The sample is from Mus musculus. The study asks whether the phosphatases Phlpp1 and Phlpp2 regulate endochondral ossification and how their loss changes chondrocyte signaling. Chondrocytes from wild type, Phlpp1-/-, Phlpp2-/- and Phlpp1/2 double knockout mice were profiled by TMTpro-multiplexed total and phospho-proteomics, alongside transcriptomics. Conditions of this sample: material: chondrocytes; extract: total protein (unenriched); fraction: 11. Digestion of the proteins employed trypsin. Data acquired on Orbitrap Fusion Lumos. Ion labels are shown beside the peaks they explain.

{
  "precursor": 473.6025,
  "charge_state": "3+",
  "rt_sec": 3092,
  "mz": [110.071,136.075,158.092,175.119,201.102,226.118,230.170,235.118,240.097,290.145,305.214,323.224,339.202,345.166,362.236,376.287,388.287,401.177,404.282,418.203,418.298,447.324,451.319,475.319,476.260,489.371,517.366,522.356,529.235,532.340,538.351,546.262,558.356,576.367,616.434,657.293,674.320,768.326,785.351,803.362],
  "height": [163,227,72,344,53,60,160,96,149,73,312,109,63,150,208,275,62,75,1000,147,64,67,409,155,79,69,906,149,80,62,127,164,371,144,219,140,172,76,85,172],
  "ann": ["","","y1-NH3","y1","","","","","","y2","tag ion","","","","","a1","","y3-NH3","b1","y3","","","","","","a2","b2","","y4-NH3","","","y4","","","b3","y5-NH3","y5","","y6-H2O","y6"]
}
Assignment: (+304.21)-VLVEQQQDR
Assignment confidence: 0.99
Molecular formula: C54[13C]7H104N16[15N]2O20; Calculated monoisotopic mass: 1417.7850 Da; Precursor mass error: +0.5 ppm; Bond coverage: 8 of 8; Source protein: Protein DDI1 homolog 2 (Ddi2, A2ADY9); Residues: 174-182; Precursor neutral mass: 1417.786 Da